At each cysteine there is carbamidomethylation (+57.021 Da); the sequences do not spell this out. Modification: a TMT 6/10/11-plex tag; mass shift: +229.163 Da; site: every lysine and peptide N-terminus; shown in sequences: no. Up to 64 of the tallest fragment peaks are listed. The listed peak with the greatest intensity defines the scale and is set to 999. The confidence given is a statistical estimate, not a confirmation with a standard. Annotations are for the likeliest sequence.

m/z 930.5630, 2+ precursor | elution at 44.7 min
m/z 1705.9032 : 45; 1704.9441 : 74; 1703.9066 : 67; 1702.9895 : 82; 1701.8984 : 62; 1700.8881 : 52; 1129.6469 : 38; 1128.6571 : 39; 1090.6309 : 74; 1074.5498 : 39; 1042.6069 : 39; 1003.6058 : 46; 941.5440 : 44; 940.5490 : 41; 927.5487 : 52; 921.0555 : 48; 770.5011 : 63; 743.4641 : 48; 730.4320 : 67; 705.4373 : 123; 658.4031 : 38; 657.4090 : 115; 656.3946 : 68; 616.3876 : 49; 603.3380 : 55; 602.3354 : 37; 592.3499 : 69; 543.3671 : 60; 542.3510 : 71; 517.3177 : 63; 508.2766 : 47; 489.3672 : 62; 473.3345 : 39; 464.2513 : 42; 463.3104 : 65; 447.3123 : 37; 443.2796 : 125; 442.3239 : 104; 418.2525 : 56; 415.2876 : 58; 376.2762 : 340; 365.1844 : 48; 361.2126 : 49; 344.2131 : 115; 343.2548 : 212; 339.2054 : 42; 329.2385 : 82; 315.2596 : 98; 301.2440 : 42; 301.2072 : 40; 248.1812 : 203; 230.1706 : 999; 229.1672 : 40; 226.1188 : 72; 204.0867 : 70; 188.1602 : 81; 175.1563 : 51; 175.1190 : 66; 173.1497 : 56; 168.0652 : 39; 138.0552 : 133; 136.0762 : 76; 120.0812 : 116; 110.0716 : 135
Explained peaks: 376.2762 (y1+), 489.3672 (y2+), 705.4373 (y4+), 1003.6058 (y7+), 1090.6309 (y8+), 343.2548 (b1+), 442.3239 (b2+), 543.3671 (b3+), 657.4090 (b4+), 770.5011 (b5+), 1042.6069 (b8+), 315.2596 (a1+), 230.1706 (tag ion)
ID: LVTNLSGQLSELK
Confidence in the match: secure, 99%
Other contenders: nothing close
Formula: C77[13C]8H148N18[15N]2O25
Theoretical neutral mass: 1859.1134 Da
Error: -1.0 ppm
Intensity explained: 42%
Backbone bonds with an ion: 10 of 12
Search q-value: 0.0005
Protein match: Inositol 1,4,5-trisphosphate-gated calcium channel ITPR1 (ITPR1, Q14643)
Protein positions: 2716-2728
Precursor neutral mass: 1859.111 Da

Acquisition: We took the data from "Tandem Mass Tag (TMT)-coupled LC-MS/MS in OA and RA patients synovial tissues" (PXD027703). Derived from Homo sapiens. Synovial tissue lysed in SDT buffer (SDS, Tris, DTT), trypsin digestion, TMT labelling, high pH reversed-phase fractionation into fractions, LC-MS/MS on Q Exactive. The sample: run type: fraction series; material: synovial tissue; mixed groups: rheumatoid arthritis pools and osteoarthritis pools; extract: high pH reversed-phase peptide fraction. Proteins were digested with trypsin. Instrument and fragmentation method: Q Exactive, HCD.